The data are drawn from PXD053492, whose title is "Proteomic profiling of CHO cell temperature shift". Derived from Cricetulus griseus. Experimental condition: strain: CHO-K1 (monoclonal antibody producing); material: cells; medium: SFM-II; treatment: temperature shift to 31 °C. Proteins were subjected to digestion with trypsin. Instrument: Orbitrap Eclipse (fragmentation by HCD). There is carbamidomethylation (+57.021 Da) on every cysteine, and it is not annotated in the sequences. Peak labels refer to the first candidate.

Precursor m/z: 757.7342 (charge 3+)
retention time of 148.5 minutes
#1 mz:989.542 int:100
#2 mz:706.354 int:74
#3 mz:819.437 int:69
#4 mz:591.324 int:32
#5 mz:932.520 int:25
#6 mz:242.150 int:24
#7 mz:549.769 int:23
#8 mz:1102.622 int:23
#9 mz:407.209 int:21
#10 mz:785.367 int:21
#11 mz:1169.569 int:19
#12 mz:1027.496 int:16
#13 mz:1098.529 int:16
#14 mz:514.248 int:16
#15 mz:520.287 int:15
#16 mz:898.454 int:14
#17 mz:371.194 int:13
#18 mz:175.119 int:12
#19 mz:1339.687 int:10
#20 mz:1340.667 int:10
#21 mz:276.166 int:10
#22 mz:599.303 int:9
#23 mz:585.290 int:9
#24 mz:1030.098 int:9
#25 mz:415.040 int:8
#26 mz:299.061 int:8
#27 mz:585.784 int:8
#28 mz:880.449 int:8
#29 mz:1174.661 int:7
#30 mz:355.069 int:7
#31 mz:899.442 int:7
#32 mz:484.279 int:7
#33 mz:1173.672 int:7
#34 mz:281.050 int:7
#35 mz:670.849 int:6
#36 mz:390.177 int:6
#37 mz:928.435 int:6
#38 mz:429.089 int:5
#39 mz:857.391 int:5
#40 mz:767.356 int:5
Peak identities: y1 at 175.12 | b2 at 242.15 | y2 at 276.17 | b3 at 371.19 | y3-NH3 at 390.18 | y3 at 407.21 | b4 at 484.28 | y4 at 520.29 | y5 at 591.32 | b5 at 599.30 | y6 at 706.35 | b7-H2O at 767.36 | b7 at 785.37 | y7 at 819.44 | b8-H2O at 880.45 | b8 at 898.45 | y8 at 932.52 | y9 at 989.54 | b9 at 1027.50 | b10 at 1098.53 | y10 at 1102.62 | b11 at 1169.57 | y11 at 1173.67 | b13 at 1339.69
Proposed peptide: LQELDGELEAALGLLDAIMTR
Estimated probability: 99%
Next best: none found
Mods: none | Molecular formula: C98H167N25O34S | Monoisotopic mass: 2270.1828 Da | Precursor error: -0.9 ppm | Share of listed intensity explained: 80% | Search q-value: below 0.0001 | Measured neutral mass: 2270.181 Da | Stretches of unproven order: L1-Q2, G6-E7